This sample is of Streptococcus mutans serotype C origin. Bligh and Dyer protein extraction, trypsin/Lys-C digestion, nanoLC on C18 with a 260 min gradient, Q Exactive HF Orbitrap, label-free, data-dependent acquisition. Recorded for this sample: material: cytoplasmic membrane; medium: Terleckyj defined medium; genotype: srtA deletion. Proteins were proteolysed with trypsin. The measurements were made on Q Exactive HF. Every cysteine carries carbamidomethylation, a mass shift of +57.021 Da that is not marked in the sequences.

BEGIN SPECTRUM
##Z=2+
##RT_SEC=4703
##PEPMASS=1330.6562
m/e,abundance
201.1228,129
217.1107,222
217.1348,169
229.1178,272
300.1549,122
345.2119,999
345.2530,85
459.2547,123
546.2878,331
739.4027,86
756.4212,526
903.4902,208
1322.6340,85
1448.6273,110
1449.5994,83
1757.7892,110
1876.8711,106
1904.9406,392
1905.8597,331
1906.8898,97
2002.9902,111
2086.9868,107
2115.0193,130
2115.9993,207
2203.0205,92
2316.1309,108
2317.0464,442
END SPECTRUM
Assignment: EVVEAMCENTERPVIFPISNPTK
Probability correct: 90%
Elemental formula: C115H186N30O38S2 | Calculated monoisotopic mass: 2659.2986 Da | Explained intensity: 54% | Taxon: Streptococcus mutans | Stretches of unproven order: E1-V2, V3-I15, P17-I18, P21-K23
Annotated peaks: a2 201.1228, b2 229.1178, internal-VEA 300.1549, y3 345.2119, y4 459.2547, y5 546.2878, y7-NH3 739.4027, y7 756.4212, y8 903.4902, b18 2115.0193, y18-NH3 2115.9993